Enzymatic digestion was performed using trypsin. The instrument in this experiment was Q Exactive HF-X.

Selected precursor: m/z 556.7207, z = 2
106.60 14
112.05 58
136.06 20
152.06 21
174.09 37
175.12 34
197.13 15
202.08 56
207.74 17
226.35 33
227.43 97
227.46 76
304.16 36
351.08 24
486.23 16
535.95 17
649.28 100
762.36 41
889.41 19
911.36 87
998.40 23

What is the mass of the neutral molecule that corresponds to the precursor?
In daltons, 1111.427, from (m/z − 1.00728) × 2.

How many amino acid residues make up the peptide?
9 amino acid residues.

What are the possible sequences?
NSC(mmts)ISEEER, confident

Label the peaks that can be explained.
174.09	a2
175.12	y1
202.08	b2
304.16	y2
351.08	b3
649.28	y5
762.36	y6
911.36	y7
998.40	y8

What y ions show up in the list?
y1, y2, y5, y6, y7 and y8.

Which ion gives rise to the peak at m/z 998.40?
The ion y8 accounts for m/z 998.40: the last 8 residues (SCISEEER), charge 1+.

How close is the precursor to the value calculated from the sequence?
The error is -0.5 ppm relative to the theoretical m/z of 556.7210.